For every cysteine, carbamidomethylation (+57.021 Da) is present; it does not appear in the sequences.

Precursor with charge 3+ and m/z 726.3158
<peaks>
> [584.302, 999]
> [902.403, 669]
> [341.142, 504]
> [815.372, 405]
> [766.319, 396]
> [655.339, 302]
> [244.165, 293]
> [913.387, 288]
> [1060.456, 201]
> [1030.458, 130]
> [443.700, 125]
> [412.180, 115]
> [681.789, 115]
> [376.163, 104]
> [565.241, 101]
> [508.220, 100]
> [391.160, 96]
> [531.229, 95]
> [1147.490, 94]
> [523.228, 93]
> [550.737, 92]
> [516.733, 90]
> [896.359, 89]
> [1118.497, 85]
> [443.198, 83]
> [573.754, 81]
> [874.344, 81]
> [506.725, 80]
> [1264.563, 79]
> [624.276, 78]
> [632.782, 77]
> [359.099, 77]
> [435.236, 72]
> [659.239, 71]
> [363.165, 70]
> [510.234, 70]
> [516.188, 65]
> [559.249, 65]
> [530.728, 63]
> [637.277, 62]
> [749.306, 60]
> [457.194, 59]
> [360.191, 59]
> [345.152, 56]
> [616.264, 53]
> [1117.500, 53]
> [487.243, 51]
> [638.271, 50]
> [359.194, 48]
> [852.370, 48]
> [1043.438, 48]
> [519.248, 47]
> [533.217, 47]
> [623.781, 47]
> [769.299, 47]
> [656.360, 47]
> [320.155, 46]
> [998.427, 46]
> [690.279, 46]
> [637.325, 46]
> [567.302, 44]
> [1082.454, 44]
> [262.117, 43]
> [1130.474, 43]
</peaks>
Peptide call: SCKFNEFFSQSCAPGADPK
P(correct): 0.99
Modified residues: only the fixed ones
Molecular formula: C94H137N25O31S2
Backbone bonds with an ion: 14 of 18
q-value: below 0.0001
Protein: Lactotransferrin (Ltf, P08071)
Position in protein: 498-516
Species: Mus musculus
Residues the ladder does not order: S1-K3, G15-A16, P18-K19
Explained peaks:
584.302: y6
902.403: y9
341.142: PGAD internal
815.372: y8
766.319: b6
655.339: y7
244.165: y2
913.387: b7
1060.456: b8
1030.458: y10
681.789: b11++
376.163: b3
565.241: b9-H2O++
391.160: FNE internal
1147.490: b9
523.228: b4
550.737: y11-NH3++
896.359: b7-NH3
443.198: y9-NH3++
506.725: y10-H2O++
1264.563: y12
624.276: y12-NH3++
632.782: y12++
363.165: FSQ internal
510.234: FFSQ internal
559.249: y11++
530.728: b8++
637.277: b5
749.306: b6-NH3
457.194: b7++
345.152: FSQ-H2O internal
1117.500: y11
487.243: y5
638.271: b10++
359.194: y3
1043.438: b8-NH3
623.781: y12-H2O++
637.325: y7-H2O
262.117: b4++
1130.474: b9-NH3

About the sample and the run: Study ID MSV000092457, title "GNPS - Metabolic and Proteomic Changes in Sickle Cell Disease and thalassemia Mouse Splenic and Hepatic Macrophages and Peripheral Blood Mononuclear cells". The sample material stems from Mus musculus. Protease: trypsin. Instrument: timsTOF Pro 2.